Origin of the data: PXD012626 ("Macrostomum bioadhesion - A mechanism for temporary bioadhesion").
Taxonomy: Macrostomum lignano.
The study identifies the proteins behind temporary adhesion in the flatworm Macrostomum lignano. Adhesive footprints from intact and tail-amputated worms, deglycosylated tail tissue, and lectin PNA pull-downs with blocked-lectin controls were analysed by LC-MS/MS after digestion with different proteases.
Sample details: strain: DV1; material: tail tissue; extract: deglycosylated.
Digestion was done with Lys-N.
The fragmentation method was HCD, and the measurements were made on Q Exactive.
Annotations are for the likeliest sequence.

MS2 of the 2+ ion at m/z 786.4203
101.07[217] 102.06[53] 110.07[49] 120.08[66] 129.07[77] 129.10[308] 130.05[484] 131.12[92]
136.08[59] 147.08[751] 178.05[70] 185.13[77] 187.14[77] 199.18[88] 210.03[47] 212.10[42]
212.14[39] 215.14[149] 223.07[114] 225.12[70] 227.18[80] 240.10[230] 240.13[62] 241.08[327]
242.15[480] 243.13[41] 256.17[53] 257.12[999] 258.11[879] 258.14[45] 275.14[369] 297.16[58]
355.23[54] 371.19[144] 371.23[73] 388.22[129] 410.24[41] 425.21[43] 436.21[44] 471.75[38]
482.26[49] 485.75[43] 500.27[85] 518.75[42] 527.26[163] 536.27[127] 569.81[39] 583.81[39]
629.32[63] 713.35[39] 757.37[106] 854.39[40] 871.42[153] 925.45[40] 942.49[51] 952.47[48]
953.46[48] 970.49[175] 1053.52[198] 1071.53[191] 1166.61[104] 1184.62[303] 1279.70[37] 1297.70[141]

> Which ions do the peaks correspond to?
147.08: y1 +Q, 275.14: y2 +Q, 388.22: y3 +L, 258.14: b2 +KE, 371.23: b3 +L, 500.27: b4 +E, 629.32: b5 +E, 757.37: b6 +Q, 871.42: b7 +N, 436.21: b7²⁺, 970.49: b8 +V, 485.75: b8²⁺, 1071.53: b9 +T, 536.27: b9²⁺, 1184.62: b10 +L, 1297.70: b11 +L, 129.07: y1-H2O, 130.05: y1-NH3, 257.12: y2-H2O, 258.11: y2-NH3, 371.19: y3-NH3, 240.13: b2-H2O, 482.26: b4-H2O, 854.39: b7-NH3, 952.47: b8-H2O, 953.46: b8-NH3, 1053.52: b9-H2O, 527.26: b9-H2O²⁺, 1166.61: b10-H2O, 583.81: b10-H2O²⁺, 1279.70: b11-H2O, 942.49: a8, 187.14: internal-TL-CO, 199.18: internal-LL-CO, 215.14: internal-TL, 225.12: internal-EL-H2O, 227.18: internal-LL, 242.15: internal-LQ, 243.13: internal-EL, 355.23: internal-LLQ, 101.07: imm(Q), 102.06: imm(E)

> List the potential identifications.
1. KELEEQNVTLLQQ - 99%

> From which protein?
Paramyosin (A0A1I8H0I2), residues 917 to 929 (not unique: other genes encoding it, 14).

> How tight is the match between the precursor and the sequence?
Against the calculated m/z of 786.4174, the error is +3.7 ppm.

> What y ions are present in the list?
y1, y2 and y3.